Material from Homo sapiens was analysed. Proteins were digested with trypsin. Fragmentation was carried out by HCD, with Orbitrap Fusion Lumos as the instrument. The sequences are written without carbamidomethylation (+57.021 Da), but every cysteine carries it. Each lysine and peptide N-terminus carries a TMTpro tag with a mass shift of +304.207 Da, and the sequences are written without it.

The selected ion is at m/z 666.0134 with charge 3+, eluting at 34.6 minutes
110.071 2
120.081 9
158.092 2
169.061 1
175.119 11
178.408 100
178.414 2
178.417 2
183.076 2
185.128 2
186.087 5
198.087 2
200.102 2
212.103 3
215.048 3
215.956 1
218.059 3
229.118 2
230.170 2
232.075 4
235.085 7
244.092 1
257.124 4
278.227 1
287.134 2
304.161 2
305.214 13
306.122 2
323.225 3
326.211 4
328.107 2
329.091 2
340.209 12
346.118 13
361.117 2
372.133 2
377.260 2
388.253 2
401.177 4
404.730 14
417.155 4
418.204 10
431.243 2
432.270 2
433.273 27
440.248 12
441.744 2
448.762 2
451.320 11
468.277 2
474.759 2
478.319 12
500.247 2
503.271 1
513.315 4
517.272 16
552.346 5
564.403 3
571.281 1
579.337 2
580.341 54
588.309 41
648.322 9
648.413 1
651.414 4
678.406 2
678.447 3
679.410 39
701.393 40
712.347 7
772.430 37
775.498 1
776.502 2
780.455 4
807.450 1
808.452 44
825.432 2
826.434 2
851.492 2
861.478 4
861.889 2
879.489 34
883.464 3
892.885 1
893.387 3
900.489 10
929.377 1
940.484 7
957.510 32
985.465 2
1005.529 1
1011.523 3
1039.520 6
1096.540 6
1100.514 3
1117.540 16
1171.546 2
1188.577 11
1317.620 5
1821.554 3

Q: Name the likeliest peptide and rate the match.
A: QFVEACGQALAVNER
Reliability: near certain, 99%
Alternative assignments: none

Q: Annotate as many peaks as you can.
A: b2 = 580.341 | b4 = 808.452 | y5 = 588.309 | y6 = 701.393 | b3 = 679.410 | y7 = 772.430 | b5 = 879.489 | y9 = 957.510 | b1 = 433.273 | y10 = 1117.540 | y4 = 517.272 | intact tag = 305.214 | int. CGQ = 346.118 | y1 = 175.119 | y11 = 1188.577 | y8 = 900.489 | y3 = 418.204 | immonium F = 120.081 | y9-NH3 = 940.484 | b7 = 1096.540 | b6 = 1039.520 | y12 = 1317.620 | a2 = 552.346 | int. GQ = 186.087 | int. ACGQ = 417.155 | int. GQA = 257.124 | int. AC = 232.075 | a4 = 780.455 | y3-NH3 = 401.177 | a3 = 651.414 | b5-H2O = 861.478 | int. CG = 218.059 | y8-NH3 = 883.464 | y10-NH3 = 1100.514 | a6 = 1011.523 | int. VE = 229.118 | a5 = 851.492 | int. AL = 185.128 | y8-H2O^2 = 441.744 | y1-NH3 = 158.092 | int. QA = 200.102 | y2-NH3 = 287.134 | y11-NH3 = 1171.546 | y4-NH3 = 500.247 | int. EAC = 361.117 | y2 = 304.161 | y5-NH3 = 571.281 | int. NE = 244.092

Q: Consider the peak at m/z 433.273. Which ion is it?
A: You are looking at b1 at m/z 433.273, which corresponds to the first residue (Q), charge 1+.

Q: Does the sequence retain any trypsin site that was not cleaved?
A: No missed sites.